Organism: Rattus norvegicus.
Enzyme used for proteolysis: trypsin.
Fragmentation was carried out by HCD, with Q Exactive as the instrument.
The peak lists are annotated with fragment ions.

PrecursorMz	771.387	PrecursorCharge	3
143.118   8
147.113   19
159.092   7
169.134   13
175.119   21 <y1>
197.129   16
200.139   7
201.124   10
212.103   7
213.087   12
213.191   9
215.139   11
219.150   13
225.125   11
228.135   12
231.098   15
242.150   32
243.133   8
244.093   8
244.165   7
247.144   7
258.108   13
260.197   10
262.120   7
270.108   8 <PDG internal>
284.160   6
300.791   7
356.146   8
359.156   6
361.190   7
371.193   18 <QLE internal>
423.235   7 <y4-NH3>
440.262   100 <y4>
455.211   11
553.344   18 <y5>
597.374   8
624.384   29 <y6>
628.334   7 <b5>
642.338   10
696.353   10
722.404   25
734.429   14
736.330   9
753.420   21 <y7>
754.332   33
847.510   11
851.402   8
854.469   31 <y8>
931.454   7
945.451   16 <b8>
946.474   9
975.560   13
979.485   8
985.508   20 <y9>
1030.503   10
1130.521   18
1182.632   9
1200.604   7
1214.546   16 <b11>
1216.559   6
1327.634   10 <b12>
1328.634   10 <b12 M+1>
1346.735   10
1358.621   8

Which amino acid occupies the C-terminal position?
The residue is arginine (R).

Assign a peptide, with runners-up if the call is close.
  KQLEEETSPDGIMTEALPPAR, 99%

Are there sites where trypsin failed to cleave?
Yes, 1; the enzyme did not cut after K1.

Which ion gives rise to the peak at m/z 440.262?
m/z 440.262 = y4; the last 4 residues (PPAR), charge 1+.